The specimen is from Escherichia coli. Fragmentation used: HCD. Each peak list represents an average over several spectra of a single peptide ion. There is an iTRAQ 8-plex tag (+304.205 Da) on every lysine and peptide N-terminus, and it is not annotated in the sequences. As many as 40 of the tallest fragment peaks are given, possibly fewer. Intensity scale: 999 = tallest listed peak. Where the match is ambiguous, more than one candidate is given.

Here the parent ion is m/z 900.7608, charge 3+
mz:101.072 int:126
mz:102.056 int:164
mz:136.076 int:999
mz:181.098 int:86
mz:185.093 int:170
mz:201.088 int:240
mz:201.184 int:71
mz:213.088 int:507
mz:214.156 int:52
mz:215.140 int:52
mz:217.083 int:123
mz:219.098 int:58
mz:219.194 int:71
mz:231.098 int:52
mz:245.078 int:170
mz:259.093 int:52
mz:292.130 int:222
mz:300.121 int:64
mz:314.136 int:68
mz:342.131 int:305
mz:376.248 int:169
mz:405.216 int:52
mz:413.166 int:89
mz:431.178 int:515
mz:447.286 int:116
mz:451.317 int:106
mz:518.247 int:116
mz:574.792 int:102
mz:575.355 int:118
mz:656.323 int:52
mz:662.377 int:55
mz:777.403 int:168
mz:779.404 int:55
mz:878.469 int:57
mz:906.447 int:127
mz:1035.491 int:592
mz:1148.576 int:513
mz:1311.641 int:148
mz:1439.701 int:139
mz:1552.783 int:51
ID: AAQSDEELYQIITDTEGTPDEA
Chance of being right: 0.99
Not ruled out: none
Modifications: only the fixed ones
Chemical formula: C107[13C]7H178N27[15N]O47
Theoretical neutral mass: 2699.2604 Da
Intensity explained: 86%
Organism: Escherichia coli
Identified fragments: 219.098 = y2; 431.178 = y4; 376.248 = b1; 447.286 = b2; 662.377 = b4; 777.403 = b5; 906.447 = b6; 1035.491 = b7; 1148.576 = b8; 1311.641 = b9; 1439.701 = b10; 1552.783 = b11; 201.088 = y2-H2O; 413.166 = y4-H2O; 185.093 = internal PD-CO; 213.088 = internal PD; 215.140 = internal IT; 217.083 = internal TD; 231.098 = internal TE; 245.078 = internal DE; 259.093 = internal EE; 292.130 = internal YQ; 314.136 = internal TPD; 342.131 = internal PDE; 405.216 = internal LYQ; 101.072 = immonium Q; 102.056 = immonium E; 136.076 = immonium Y